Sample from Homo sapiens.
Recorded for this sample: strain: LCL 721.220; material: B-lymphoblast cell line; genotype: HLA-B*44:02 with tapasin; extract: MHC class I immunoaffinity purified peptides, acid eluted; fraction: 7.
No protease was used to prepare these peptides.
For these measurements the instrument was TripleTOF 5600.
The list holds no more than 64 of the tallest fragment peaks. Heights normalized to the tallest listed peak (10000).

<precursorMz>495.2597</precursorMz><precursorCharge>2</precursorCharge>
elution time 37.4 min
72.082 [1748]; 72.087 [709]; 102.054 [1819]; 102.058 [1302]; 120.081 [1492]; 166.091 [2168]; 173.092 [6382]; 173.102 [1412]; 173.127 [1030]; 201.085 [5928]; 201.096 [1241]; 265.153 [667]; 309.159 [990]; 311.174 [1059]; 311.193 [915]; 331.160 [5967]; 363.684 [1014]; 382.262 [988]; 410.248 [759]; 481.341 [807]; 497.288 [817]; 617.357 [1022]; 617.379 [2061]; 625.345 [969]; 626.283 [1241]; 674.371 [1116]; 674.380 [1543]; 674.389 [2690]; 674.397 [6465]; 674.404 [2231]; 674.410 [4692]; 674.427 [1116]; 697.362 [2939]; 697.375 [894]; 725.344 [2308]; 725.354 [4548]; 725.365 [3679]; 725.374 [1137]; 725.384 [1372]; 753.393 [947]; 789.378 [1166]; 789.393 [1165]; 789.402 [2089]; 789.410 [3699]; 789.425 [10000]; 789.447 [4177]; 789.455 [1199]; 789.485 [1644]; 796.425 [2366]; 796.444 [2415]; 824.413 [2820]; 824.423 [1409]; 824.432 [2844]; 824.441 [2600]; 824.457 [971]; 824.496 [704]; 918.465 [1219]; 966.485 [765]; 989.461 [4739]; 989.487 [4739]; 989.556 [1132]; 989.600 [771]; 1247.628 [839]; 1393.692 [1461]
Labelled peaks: 265.153 = y2; 617.379 = y5; 674.397 = y6; 789.425 = y7; 918.465 = y8; 201.085 = b2; 626.283 = b6; 725.354 = b7; 824.423 = b8; 173.092 = a2; 697.362 = a7; 796.425 = a8; 410.248 = internal GPRV; 72.082 = immonium V; 102.054 = immonium E; 120.081 = immonium F
Top hit: AEDGPRVVF
Probability: 99%
Mods: none
Chemical formula: C44H68N12O14
Calculated mass: 988.4978 Da
Mass error: +7.1 ppm
Bond coverage: 7 of 8
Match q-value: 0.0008
Order not shown by the fragments: P5-R6